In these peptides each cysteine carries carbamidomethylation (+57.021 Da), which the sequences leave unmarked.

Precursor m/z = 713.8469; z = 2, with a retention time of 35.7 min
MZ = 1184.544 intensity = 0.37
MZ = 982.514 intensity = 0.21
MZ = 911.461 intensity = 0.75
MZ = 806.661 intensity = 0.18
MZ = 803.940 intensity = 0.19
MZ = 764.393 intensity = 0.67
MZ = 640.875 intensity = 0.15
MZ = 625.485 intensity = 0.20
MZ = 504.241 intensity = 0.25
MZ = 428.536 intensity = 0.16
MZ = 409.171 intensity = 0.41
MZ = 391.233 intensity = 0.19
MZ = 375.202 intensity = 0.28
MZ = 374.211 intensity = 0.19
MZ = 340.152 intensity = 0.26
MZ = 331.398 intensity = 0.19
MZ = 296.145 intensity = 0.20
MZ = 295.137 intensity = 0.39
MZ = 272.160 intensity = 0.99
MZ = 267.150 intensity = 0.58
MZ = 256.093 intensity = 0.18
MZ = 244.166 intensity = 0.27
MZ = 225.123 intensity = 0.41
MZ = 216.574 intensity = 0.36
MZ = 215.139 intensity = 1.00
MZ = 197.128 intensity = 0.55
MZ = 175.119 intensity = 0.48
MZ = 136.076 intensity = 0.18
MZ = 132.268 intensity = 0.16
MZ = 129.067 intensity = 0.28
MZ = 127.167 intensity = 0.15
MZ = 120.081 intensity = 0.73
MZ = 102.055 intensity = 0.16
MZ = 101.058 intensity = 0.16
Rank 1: EIDSAFFLEAER (99%)
Modifications: none; Elemental formula: C64H95N15O22; Share of listed intensity explained: 47%; Bond coverage: 7 of 11; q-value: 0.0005; Protein's organism: Anncaliia algerae; Neutral mass: 1425.679 Da; Residues whose order the peaks leave open: E1-I2, D3-S4, F7-L8, A10-E11
Annotated peaks: 175.119 y1, 375.202 y3, 504.241 y4, 764.393 y6, 911.461 y7, 982.514 y8, 1184.544 y10, 225.123 b2-H2O, 340.152 b3-H2O, 102.055 a1, 215.139 a2, 120.081 immonium F

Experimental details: The analysed material came from Anncaliia algerae. The study sought new polar tube proteins of the microsporidian Anncaliia algerae. Polar tubes were purified from germinated spores, and their proteins were extracted in three ways (total extract, SDS extract, and sequential SDS then DTT extract) and identified by LC-MS/MS. Sample details: material: purified polar tubes from germinated spores; extract: sequential extract: 2.5% SDS, then 2.5% SDS with 100 mM DTT. Enzymatic digestion was performed using trypsin. Instrument: Q Exactive HF, HCD.